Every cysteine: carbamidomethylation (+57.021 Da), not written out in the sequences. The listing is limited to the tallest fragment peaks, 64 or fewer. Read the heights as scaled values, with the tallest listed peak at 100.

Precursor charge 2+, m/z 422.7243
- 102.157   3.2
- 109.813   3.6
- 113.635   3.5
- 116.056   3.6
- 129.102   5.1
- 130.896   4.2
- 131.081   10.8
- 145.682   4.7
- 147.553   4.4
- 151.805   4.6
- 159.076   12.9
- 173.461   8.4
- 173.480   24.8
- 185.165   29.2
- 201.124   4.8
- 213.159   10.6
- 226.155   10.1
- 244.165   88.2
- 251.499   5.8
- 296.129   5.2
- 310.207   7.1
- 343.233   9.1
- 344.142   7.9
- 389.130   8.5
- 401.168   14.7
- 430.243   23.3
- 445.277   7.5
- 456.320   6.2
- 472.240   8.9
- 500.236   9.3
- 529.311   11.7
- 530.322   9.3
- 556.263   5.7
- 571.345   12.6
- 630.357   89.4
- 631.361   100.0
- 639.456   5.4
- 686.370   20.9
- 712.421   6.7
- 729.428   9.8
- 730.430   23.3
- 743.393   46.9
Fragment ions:
m/z 244.165: y2 +PK
m/z 343.233: y3 +V
m/z 456.320: y4 +L
m/z 571.345: y5 +D
m/z 686.370: y6 +D
m/z 743.393: y7 +G
m/z 159.076: b2 +TG
m/z 389.130: b4 +DD
m/z 129.102: y1-H2O
m/z 226.155: y2-H2O
m/z 131.081: a2
m/z 344.142: internal DDL
m/z 401.168: internal GDDL
Ranking:
  TGDDLVPK (99%)
Modified residues: none
Elemental formula: C36H61N9O14
Explained intensity: 37%
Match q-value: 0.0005
Taxon: Schizosaccharomyces japonicus
Further peaks fit a co-eluting peptide: IVTVTGPR (2+, m/z 421.76): b2 213.159, y4 430.243, y5 529.311, y6 630.357, y7 729.428

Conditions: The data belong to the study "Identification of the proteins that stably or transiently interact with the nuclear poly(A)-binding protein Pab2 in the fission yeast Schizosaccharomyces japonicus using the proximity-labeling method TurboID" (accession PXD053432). Biological source: Schizosaccharomyces japonicus. Recorded for this sample: material: vegetative cells; genotype: parental strain (untagged); treatment: no bait (parental control); extract: streptavidin enrichment of biotinylated proteins. The protease used was trypsin. Spectra were recorded on Orbitrap Fusion using HCD fragmentation.